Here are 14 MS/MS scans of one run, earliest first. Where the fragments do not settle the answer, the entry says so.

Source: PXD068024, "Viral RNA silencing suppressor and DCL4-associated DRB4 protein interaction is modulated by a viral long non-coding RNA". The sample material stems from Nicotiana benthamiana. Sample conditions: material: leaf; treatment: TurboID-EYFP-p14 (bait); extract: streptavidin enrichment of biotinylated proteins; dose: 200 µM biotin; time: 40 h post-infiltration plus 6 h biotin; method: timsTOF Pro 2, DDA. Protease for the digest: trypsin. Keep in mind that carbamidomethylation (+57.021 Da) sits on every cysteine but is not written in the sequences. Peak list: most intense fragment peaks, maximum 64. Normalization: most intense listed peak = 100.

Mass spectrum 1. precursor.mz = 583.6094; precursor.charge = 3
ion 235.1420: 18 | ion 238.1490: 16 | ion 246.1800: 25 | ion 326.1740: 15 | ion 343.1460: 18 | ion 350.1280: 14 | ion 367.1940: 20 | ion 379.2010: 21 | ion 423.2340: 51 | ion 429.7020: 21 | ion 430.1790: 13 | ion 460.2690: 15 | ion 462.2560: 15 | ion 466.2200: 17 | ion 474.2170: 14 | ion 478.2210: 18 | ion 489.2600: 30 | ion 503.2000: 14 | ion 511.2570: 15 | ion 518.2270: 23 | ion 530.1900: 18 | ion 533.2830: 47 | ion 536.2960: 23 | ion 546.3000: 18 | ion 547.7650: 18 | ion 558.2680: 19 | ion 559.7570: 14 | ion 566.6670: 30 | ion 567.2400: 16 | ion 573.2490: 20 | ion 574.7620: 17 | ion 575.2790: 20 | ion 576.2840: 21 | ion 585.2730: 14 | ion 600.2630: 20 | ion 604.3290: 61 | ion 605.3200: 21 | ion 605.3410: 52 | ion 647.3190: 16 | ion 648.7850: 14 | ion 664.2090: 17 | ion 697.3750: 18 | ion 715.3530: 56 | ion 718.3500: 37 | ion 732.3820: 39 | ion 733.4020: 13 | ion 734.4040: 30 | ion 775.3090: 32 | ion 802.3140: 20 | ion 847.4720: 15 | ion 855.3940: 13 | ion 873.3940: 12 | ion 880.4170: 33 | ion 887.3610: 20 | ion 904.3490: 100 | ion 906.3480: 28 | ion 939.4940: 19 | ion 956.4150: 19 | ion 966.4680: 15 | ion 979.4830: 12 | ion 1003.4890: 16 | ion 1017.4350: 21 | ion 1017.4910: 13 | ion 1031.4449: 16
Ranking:
* SKEEN(+0.98)GEELQAASEVK (prob. 95%)
Annotated peaks: y2 at 246.1800, y8^2 at 423.2340, y4 at 462.2560, b4 at 474.2170, y5 at 533.2830, b10^2 at 573.2490, b11-NH3^2 at 600.2630, y6 at 604.3290, y7-NH3 at 715.3530, y7 at 732.3820, b7 at 775.3090, b8 at 904.3490, b9 at 1017.4350

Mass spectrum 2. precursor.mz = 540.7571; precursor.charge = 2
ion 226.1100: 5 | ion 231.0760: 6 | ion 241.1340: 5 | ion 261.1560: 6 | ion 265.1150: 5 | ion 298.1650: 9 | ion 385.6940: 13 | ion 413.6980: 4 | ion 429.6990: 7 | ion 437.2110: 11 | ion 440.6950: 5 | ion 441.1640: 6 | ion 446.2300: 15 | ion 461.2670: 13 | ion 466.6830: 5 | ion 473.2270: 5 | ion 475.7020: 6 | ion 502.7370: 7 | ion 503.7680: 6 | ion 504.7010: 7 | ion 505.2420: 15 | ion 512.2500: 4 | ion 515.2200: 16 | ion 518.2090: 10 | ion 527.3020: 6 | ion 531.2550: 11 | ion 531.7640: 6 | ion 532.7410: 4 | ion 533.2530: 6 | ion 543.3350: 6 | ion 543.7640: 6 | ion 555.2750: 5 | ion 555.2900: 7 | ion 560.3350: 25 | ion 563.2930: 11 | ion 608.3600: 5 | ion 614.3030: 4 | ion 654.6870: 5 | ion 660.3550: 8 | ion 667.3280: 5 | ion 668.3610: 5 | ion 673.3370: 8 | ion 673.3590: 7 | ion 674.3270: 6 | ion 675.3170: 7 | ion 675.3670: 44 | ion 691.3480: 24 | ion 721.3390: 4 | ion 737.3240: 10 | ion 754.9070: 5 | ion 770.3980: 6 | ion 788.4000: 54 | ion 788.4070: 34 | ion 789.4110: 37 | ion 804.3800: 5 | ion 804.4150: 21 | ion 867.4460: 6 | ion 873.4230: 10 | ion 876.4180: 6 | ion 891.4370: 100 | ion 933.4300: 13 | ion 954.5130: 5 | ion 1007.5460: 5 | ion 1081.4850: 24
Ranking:
* GMSEDVSINK picked at isotope +1 (prob. 99%)
Annotated peaks: y2 at 261.1560, y8-H2O^2 at 437.2110, y8^2 at 446.2300, y4 at 461.2670, y9-H2O^2 at 502.7370, prec-H2O^2 at 531.2550, y5 at 560.3350, y6 at 675.3670, y7 at 804.4150, y8-H2O at 873.4230, y8 at 891.4370

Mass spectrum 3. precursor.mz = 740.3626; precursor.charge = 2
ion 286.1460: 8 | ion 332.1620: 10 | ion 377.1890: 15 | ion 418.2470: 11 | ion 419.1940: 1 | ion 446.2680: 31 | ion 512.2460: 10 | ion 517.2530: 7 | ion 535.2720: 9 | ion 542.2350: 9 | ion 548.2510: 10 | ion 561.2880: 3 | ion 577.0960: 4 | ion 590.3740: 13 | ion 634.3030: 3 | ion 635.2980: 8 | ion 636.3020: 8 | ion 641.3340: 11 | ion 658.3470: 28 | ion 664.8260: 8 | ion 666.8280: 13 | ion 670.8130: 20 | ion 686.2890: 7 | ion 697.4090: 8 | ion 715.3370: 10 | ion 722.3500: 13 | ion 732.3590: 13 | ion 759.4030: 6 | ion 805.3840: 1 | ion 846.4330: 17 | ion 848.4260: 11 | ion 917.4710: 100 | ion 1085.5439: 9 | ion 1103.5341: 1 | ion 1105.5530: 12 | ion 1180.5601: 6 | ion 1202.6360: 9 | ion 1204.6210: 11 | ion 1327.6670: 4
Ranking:
* YNVWASTPN(+0.98)GNKK (prob. 90%)
Annotated peaks: b3 at 377.1890, y4 at 446.2680, internal PN(+0.98)GNK at 512.2460, y5 at 561.2880, b5 at 634.3030, y6-NH3 at 641.3340, y6 at 658.3470, y7 at 759.4030, y8 at 846.4330, y9 at 917.4710, y10-H2O at 1085.5439, y10 at 1103.5341, y11 at 1202.6360

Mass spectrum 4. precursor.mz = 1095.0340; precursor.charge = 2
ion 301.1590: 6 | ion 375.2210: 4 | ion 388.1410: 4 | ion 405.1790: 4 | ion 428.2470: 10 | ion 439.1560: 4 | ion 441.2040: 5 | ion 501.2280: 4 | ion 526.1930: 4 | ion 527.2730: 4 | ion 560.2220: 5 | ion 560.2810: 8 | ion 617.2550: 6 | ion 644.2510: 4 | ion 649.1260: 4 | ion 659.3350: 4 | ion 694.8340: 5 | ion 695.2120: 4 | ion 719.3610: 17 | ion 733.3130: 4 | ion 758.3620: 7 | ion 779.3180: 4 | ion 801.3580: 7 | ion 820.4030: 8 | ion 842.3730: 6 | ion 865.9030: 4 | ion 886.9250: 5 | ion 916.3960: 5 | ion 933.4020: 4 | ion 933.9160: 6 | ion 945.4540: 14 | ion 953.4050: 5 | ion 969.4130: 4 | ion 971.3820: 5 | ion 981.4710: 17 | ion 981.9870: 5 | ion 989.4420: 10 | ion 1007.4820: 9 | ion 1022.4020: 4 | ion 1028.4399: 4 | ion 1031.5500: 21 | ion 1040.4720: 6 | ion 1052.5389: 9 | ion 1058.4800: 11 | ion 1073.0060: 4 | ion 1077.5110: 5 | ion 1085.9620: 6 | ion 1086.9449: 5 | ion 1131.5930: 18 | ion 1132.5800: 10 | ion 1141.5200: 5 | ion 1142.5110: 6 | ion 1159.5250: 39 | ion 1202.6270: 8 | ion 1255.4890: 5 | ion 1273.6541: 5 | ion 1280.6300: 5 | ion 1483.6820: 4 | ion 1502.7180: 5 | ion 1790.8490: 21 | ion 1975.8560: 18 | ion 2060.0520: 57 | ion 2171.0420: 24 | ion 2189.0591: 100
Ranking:
* EVAVGGSSNDAATPITQSEEVK (prob. 99%)
Annotated peaks: y3 at 375.2210, y6 at 719.3610, b9 at 801.3580, y7 at 820.4030, y18-H2O^2 at 886.9250, b10 at 916.3960, y19^2 at 945.4540, b11-H2O at 969.4130, b12-H2O at 1040.4720, b12 at 1058.4800, y10 at 1131.5930, b13-H2O at 1141.5200, b13-NH3 at 1142.5110, b13 at 1159.5250, y11 at 1202.6270, y12 at 1273.6541, y14 at 1502.7180, y18 at 1790.8490, y21 at 2060.0520, prec at 2189.0591

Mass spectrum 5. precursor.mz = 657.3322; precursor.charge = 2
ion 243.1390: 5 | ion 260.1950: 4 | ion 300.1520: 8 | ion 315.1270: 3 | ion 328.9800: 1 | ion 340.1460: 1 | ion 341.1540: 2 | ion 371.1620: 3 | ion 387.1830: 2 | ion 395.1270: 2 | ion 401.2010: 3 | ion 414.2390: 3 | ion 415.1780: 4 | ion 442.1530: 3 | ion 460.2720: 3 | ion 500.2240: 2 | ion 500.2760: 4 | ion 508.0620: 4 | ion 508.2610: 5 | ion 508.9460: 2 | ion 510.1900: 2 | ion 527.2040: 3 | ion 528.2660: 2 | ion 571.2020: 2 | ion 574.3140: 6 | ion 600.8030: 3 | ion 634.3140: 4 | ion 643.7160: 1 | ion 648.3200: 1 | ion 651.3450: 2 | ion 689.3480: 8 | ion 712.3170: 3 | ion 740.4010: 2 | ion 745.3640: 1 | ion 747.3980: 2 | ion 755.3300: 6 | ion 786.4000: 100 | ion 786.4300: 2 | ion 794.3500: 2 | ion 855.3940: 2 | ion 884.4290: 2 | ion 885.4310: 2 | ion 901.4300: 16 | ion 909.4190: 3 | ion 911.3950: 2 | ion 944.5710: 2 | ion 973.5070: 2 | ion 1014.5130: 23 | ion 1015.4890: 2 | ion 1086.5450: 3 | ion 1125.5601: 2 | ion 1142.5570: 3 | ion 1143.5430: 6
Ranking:
* GLEIDPN(+0.98)NEALK (prob. 95%)
Annotated peaks: y2 at 260.1950, b3 at 300.1520, internal NEA at 315.1270, internal DPN(+0.98)N at 442.1530, y4 at 460.2720, internal PN(+0.98)NEA at 527.2040, b5 at 528.2660, y5 at 574.3140, prec-H2O^2 at 648.3200, y6 at 689.3480, y7 at 786.4000, y8 at 901.4300, y9 at 1014.5130, y10-H2O at 1125.5601, y10 at 1143.5430

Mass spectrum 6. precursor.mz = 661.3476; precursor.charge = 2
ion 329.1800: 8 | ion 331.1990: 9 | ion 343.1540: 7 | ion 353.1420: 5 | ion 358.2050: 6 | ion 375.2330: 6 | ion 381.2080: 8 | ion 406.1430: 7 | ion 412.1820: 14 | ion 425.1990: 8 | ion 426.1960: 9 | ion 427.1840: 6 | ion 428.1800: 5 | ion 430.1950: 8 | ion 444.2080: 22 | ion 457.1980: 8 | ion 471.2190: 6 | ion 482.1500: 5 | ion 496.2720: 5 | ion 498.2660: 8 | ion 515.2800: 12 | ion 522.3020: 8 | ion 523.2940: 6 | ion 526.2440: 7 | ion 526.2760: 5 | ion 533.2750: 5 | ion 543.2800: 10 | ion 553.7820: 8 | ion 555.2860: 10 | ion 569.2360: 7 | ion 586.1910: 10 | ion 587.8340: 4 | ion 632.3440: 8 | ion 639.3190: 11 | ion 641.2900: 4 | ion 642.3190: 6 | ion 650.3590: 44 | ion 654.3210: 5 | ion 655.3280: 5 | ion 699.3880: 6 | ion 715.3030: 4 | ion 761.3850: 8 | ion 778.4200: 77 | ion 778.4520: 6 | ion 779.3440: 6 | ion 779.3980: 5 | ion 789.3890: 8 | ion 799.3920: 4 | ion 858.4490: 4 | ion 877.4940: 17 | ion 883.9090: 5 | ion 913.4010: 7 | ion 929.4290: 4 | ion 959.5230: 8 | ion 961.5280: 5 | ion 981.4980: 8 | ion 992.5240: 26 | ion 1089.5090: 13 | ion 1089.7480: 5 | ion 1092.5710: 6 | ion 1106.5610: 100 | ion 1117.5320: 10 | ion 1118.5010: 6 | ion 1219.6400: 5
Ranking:
* TINDVQQFVTR picked at isotope +1 (prob. 99%)
Annotated peaks: b3 at 329.1800, y3-NH3 at 358.2050, y3 at 375.2330, b4-H2O at 426.1960, b4-NH3 at 427.1840, b4 at 444.2080, internal DVQQ at 471.2190, a5 at 515.2800, y4 at 522.3020, b5-NH3 at 526.2440, b5 at 543.2800, y9^2 at 553.7820, y5-H2O at 632.3440, y5 at 650.3590, y6-NH3 at 761.3850, y6 at 778.4200, b7 at 799.3920, y7 at 877.4940, b8-NH3 at 929.4290, y8 at 992.5240, y9 at 1106.5610, y10 at 1219.6400

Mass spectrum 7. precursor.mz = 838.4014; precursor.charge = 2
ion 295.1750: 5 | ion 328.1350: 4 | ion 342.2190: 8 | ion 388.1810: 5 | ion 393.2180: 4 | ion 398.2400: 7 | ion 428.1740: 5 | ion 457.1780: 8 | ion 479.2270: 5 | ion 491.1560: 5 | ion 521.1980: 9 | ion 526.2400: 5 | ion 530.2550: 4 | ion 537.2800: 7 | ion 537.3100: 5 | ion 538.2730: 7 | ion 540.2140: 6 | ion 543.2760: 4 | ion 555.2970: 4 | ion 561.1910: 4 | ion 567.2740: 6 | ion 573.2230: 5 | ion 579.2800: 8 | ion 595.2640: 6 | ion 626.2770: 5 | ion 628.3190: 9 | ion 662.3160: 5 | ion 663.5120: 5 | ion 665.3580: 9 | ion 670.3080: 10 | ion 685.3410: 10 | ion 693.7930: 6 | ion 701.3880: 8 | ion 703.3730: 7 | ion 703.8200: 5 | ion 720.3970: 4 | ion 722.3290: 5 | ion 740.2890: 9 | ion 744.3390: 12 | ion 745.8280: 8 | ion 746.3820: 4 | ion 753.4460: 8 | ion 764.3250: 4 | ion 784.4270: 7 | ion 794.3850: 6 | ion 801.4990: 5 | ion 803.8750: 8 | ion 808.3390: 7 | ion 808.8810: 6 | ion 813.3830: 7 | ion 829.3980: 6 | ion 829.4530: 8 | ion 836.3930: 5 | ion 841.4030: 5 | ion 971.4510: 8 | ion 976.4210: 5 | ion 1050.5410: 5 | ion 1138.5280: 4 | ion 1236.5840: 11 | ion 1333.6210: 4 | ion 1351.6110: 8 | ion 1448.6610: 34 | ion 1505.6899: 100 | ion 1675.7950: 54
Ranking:
* AVGPN(+0.98)GETLNAEEAFR (prob. 80%)
* anything else (prob. 20%)
Annotated peaks: y3 at 393.2180, b6-H2O at 479.2270, b7 at 626.2770, y14-H2O^2 at 744.3390, prec-H2O^2 at 829.3980, y7 at 836.3930, y11 at 1236.5840, y12-H2O at 1333.6210, y12 at 1351.6110, y13 at 1448.6610, y14 at 1505.6899, prec at 1675.7950

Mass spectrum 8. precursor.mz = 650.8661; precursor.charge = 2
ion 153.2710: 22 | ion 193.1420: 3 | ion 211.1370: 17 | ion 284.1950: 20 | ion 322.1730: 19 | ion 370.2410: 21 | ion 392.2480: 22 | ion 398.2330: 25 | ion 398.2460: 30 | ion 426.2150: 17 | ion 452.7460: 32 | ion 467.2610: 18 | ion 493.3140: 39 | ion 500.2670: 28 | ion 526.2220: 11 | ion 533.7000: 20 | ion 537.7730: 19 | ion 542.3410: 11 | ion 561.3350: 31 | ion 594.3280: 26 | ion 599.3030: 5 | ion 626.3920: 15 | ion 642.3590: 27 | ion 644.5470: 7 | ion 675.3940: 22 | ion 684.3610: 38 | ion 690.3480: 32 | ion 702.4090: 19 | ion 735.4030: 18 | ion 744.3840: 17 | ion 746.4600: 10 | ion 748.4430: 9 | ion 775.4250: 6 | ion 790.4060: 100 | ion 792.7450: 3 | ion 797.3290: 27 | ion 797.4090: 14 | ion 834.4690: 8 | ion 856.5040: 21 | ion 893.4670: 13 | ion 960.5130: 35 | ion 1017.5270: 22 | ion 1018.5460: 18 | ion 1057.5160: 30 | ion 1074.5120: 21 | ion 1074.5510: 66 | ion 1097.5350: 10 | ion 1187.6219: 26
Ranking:
* LLGGGLNN(+0.98)SSIVR (prob. 75%)
* LLGGGLN(+0.98)NSSIVR (prob. 20%)
Annotated peaks for the first candidate: b3 at 284.1950, y3-NH3 at 370.2410, b5 at 398.2460, b6-H2O at 493.3140, y10-H2O^2 at 500.2670, y11^2 at 537.7730, y5 at 561.3350, y12^2 at 594.3280, prec-NH3^2 at 642.3590, y7 at 790.4060, y9 at 960.5130, y10 at 1017.5270, y11-NH3 at 1057.5160, y11 at 1074.5510, y12 at 1187.6219

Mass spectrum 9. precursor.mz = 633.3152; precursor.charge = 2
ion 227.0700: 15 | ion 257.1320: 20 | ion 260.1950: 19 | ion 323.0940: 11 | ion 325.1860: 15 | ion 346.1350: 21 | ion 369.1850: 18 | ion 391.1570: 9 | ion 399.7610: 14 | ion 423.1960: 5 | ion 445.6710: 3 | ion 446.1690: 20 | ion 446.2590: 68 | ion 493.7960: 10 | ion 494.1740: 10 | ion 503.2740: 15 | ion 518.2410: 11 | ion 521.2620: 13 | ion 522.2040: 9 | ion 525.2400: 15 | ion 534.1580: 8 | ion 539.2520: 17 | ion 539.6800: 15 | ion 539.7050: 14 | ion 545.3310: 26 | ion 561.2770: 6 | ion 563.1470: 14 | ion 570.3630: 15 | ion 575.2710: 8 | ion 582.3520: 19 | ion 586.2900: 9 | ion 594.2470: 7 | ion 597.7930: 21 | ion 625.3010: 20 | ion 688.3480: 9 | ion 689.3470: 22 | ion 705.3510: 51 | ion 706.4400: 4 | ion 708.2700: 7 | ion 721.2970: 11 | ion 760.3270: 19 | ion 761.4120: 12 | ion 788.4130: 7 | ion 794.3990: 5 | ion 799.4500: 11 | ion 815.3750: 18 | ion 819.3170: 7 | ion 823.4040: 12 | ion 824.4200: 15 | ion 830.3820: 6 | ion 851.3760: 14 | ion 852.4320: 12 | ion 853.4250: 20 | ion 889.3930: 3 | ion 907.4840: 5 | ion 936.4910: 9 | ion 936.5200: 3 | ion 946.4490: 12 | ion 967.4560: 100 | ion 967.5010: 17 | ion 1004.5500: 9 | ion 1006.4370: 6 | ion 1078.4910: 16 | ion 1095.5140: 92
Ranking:
* AVQDFCVADLK (prob. 99%)
Annotated peaks: y2 at 260.1950, internal CVAD at 446.1690, y4 at 446.2590, internal DFCV at 522.2040, y9-H2O^2 at 539.2520, y5 at 545.3310, b5 at 561.2770, y10^2 at 597.7930, y6 at 705.3510, b6 at 721.2970, y7 at 852.4320, y8 at 967.4560, b9 at 1006.4370, y9-NH3 at 1078.4910, y9 at 1095.5140

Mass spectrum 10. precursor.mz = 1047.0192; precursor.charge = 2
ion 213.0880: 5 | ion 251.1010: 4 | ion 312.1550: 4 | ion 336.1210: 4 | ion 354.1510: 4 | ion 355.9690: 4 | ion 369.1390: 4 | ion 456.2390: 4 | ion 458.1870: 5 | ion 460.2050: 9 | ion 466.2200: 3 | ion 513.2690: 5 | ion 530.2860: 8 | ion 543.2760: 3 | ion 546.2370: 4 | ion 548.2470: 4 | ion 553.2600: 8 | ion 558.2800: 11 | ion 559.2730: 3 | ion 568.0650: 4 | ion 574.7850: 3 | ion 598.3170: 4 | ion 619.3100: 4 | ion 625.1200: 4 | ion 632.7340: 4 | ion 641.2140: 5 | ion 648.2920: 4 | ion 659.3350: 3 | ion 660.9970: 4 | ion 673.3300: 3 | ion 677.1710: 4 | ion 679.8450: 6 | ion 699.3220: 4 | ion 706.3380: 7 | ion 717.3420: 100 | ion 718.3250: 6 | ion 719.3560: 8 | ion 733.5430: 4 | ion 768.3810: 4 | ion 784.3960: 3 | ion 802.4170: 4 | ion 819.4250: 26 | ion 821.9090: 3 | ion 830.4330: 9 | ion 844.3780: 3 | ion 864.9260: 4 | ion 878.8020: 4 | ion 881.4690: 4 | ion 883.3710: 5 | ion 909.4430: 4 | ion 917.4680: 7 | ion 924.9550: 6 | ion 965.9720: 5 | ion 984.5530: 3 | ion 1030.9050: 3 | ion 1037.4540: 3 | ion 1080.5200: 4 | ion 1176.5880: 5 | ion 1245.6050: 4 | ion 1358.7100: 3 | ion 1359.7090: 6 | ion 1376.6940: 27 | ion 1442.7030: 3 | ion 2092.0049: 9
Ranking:
* SLEEVPKTEYSIPDASSIQ (prob. 90%)
Annotated peaks: internal PD at 213.0880, internal YS at 251.1010, b3-H2O at 312.1550, internal PDASS at 458.1870, a5 at 530.2860, b5 at 558.2800, internal PKTEY at 619.3100, b12-H2O^2 at 679.8450, y7-H2O at 699.3220, internal PKTEYS at 706.3380, y7 at 717.3420, y14^2 at 768.3810, b15-NH3^2 at 821.9090, y8 at 830.4330, b16-H2O^2 at 864.9260, y9 at 917.4680, y10 at 1080.5200, b10 at 1176.5880, b11-H2O at 1245.6050, b12-H2O at 1358.7100, b12 at 1376.6940

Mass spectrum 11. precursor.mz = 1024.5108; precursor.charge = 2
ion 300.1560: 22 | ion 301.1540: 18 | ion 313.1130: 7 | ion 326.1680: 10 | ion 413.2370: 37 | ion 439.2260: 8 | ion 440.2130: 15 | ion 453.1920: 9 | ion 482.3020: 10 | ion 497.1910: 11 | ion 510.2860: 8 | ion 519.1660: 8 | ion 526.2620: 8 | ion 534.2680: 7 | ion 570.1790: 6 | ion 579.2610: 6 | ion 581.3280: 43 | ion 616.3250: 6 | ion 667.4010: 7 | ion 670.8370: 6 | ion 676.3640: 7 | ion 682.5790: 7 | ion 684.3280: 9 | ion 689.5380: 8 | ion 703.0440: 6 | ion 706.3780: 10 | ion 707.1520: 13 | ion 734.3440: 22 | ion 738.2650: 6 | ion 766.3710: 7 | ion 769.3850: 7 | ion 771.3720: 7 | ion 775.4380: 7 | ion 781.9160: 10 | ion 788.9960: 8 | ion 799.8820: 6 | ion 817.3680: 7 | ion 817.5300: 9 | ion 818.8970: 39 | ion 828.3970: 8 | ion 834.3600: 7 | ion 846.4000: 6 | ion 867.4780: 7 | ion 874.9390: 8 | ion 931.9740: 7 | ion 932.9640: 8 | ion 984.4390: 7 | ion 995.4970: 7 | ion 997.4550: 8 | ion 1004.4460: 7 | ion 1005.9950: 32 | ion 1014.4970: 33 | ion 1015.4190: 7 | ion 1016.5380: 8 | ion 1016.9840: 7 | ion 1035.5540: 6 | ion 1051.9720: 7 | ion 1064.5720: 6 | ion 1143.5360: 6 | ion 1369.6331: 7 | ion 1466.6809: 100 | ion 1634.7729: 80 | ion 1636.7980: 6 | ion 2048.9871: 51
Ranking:
* VEALPAPPEEPAPDMNEIK picked at isotope +1 (prob. 99%)
Annotated peaks: b3 at 300.1560, b4 at 413.2370, b5 at 510.2860, b6 at 581.3280, b8 at 775.4380, y7-H2O at 828.3970, y7 at 846.4000, y9-NH3 at 997.4550, y9 at 1014.4970, y10 at 1143.5360, y12 at 1369.6331, y13 at 1466.6809, y15 at 1634.7729

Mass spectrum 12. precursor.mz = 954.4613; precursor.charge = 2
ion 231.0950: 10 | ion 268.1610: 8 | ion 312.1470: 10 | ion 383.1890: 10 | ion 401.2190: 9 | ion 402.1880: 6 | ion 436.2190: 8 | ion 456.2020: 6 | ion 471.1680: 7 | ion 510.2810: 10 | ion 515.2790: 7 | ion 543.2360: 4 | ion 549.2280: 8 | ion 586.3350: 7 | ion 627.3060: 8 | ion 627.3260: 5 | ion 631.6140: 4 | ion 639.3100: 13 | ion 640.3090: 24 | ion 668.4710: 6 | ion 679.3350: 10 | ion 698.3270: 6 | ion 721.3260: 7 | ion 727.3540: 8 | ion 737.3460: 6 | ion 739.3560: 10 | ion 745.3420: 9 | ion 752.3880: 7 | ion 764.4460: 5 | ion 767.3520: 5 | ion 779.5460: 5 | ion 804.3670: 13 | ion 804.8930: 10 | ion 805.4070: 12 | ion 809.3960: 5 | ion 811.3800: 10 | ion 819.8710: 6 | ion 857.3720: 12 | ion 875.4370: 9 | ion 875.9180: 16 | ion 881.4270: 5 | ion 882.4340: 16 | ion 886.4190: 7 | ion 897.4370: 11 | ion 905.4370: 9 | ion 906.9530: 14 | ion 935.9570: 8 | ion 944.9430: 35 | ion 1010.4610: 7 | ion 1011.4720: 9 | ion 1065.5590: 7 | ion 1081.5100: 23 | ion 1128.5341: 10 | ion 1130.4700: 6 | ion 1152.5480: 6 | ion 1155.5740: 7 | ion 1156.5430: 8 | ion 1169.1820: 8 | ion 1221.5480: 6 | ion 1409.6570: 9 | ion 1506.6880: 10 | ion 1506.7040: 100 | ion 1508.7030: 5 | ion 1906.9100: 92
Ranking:
* VAETPQEAAEEIETYAR picked at isotope +1 (prob. 99%)
Annotated peaks: b4-H2O at 383.1890, y5 at 639.3100, y5 13C at 640.3090, b7-H2O at 737.3460, y13-NH3^2 at 745.3420, y6 at 752.3880, y14^2 at 804.3670, y7 at 881.4270, y7 13C at 882.4340, b9 at 897.4370, prec-H2O^2 at 944.9430, y8 at 1010.4610, y8 13C at 1011.4720, y9 at 1081.5100, y10 at 1152.5480, y12 at 1409.6570, y13 at 1506.7040

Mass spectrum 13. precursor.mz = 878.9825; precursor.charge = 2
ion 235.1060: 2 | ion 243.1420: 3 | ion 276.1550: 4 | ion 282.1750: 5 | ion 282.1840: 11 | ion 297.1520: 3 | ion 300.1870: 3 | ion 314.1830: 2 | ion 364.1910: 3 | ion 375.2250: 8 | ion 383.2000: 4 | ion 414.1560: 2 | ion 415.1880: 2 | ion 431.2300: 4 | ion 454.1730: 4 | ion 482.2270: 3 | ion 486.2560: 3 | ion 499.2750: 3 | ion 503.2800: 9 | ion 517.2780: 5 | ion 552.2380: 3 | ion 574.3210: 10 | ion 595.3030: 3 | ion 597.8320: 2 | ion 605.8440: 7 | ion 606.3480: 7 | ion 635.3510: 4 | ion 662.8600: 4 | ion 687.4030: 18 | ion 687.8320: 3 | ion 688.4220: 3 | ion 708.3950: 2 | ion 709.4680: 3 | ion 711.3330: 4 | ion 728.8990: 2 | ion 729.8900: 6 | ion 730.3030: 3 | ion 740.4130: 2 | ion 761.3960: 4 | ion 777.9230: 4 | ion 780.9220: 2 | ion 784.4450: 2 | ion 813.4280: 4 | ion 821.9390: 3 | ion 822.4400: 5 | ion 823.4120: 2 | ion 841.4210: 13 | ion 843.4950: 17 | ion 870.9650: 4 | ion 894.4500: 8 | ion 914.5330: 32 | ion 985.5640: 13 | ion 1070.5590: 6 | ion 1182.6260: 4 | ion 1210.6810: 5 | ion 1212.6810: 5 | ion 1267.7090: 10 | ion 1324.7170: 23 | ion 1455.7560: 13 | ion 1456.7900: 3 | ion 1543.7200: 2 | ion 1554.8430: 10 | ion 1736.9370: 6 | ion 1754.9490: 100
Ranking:
* ISVMGGPQAAGVLAQVEK picked at isotope +2 (prob. 99%)
Annotated peaks: y2 at 276.1550, b3-H2O at 282.1840, b3 at 300.1870, y3 at 375.2250, b4 at 431.2300, y4-NH3 at 486.2560, y4 at 503.2800, y5 at 574.3210, y12^2 at 605.8440, y12^2 13C at 606.3480, y14^2 at 662.8600, y6 at 687.4030, y16^2 at 777.9230, a9 at 813.4280, b9-H2O at 823.4120, b9 at 841.4210, y8 at 843.4950, b10-H2O at 894.4500, y9 at 914.5330, y10 at 985.5640, y12 at 1210.6810, y13 at 1267.7090, y14 at 1324.7170, y15 at 1455.7560, y16 at 1554.8430, prec at 1754.9490

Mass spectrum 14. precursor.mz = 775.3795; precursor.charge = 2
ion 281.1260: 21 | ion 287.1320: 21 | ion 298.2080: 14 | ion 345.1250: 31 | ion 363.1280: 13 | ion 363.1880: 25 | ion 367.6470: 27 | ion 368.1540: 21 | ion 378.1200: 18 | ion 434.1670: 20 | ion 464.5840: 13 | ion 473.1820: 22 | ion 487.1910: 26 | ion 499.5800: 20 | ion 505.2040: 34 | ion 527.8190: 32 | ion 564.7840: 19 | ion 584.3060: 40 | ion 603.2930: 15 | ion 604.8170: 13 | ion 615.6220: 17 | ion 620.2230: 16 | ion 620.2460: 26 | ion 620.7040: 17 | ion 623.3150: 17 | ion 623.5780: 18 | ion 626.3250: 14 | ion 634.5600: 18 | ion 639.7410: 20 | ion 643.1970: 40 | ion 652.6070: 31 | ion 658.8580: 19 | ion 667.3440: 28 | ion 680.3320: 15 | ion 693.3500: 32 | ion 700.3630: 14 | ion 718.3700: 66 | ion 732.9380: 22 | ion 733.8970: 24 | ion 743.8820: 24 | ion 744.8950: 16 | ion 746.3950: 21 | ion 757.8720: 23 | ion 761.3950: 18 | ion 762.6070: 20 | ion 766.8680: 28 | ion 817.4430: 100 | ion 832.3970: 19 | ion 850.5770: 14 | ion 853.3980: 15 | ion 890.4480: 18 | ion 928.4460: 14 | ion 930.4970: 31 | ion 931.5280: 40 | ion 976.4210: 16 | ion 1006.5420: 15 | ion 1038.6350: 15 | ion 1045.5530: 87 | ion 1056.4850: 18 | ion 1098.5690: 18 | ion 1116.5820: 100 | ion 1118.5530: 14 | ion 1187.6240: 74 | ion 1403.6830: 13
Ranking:
* M(+15.99)SQAADLVELVDSR (prob. 85%)
* anything else (prob. 15%)
Annotated peaks: internal SQA at 287.1320, b3-H2O at 345.1250, b3 at 363.1280, b4 at 434.1670, b5-H2O at 487.1910, b5 at 505.2040, b6 at 620.2230, y13-NH3^2 at 693.3500, y6-H2O at 700.3630, y6 at 718.3700, prec-NH3^2 at 766.8680, y7 at 817.4430, b8 at 832.3970, y9 at 1045.5530, b10-H2O at 1056.4850, y10-H2O at 1098.5690, y10 at 1116.5820, y11 at 1187.6240